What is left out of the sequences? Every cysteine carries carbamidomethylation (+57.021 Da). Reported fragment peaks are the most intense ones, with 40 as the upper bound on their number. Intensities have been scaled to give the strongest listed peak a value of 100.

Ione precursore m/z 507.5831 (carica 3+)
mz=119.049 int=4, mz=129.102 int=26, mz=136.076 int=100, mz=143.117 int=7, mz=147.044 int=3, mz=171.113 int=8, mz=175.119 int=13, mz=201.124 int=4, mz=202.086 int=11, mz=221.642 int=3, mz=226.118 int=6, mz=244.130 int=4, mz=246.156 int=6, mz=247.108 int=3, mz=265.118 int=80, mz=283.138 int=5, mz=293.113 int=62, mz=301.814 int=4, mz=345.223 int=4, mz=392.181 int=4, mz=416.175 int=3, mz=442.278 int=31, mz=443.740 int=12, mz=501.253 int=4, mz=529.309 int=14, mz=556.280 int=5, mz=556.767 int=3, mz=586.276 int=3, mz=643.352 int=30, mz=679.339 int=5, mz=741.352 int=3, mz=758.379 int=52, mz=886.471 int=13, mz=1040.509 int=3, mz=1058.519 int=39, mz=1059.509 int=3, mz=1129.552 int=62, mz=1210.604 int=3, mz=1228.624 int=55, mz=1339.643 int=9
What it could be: {"YEVAGDKDNSPVAR": "very strong, 99%"}
Mods: none; Calculated mass: 1519.7267 Da; Error: +0.5 ppm; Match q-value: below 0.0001; Protein: Curved DNA-binding protein (SMACR_01860, A0A8S8ZYR5); Position in protein: 326-339; Protein's organism: Sordaria macrospora; Precursor neutral mass: 1519.727 Da; Peptide ends: one end was not made by the enzyme; Order not fixed by the main ion series: none
Explained peaks: y1 at 175.119, y2 at 246.156, y3 at 345.223, y4 at 442.278, y4²⁺ at 221.642, y5 at 529.309, y6 at 643.352, y7 at 758.379, y8 at 886.471, y8²⁺ at 443.740, y9²⁺ at 501.253, y10 at 1058.519, y11 at 1129.552, y12 at 1228.624, y13²⁺ at 679.339, b2 at 293.113, b3 at 392.181, y7-NH3 at 741.352, y10-H2O at 1040.509, y11-H2O²⁺ at 556.280, y11-NH3²⁺ at 556.767, y12-H2O at 1210.604, a2 at 265.118, int. VA-CO at 143.117, int. VA at 171.113, int. DK at 244.130, int. GDKD at 416.175, immonium Y at 136.076

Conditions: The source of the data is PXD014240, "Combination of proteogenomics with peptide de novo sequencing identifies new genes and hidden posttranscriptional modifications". In terms of species, the sample is from Sordaria macrospora. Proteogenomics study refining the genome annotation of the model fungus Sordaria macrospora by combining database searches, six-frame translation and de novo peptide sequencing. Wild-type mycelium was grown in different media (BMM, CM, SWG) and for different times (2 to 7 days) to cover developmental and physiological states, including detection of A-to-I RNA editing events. The proteins were cleaved with trypsin.